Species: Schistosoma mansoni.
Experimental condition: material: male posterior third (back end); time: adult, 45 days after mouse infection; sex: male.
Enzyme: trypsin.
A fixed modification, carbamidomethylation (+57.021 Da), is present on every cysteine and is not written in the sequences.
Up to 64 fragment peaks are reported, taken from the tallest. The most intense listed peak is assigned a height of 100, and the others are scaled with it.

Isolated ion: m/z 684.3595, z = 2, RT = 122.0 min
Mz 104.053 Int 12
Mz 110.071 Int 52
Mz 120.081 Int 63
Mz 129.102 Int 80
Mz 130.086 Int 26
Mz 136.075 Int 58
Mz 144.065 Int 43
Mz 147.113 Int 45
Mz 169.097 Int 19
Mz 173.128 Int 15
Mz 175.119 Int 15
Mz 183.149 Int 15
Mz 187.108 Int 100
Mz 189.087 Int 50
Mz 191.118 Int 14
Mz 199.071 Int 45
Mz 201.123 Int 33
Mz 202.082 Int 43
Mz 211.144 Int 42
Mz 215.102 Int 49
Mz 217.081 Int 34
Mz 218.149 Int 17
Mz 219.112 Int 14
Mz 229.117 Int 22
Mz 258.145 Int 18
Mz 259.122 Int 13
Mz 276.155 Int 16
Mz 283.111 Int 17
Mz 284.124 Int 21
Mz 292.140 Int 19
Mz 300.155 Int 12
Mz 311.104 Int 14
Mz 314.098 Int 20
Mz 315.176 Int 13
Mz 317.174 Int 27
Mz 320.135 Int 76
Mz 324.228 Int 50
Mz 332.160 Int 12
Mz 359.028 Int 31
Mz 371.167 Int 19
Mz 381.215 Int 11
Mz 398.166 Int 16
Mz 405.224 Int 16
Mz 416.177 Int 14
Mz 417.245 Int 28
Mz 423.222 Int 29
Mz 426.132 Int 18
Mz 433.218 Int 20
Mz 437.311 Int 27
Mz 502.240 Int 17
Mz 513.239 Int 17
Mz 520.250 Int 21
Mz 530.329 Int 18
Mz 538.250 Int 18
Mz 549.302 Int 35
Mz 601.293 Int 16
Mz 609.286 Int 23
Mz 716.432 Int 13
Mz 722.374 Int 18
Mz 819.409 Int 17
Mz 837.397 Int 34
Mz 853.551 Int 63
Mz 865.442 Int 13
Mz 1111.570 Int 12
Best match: [Gln->pyro-Glu]-QAHLSWLPAYAK
Confidence in the match: very high, 99%
Modifications: cyclisation to pyroglutamate on the N-terminus; Molecular formula: C66H94N16O16; Calculated monoisotopic mass: 1366.7034 Da; Precursor error: +0.8 ppm; Share of listed intensity explained: 31%; Backbone bonds with an ion: 7 of 11; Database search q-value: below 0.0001; From protein: DUF3421 domain-containing protein (G4V6M3); Position in protein: 9-20; Protein's organism: Schistosoma mansoni
What each peak is:
ion	m/z
immonium H	110.071
y1-H2O	129.102
y1-NH3	130.086
immonium Y	136.075
y1	147.113
y2-NH3	201.123
y2	218.149
a3	292.140
b3	320.135
internal-PAY	332.160
y3	381.215
a4	405.224
b4	433.218
b5-H2O	502.240
b5	520.250
y5	549.302
b7	819.409
Looks chimeric with: DTDSLDLADFEK [z=2] - b2 217.081, y2 276.155, y3 423.222, y4 538.250, y5 609.286, y6 722.374, y7 837.397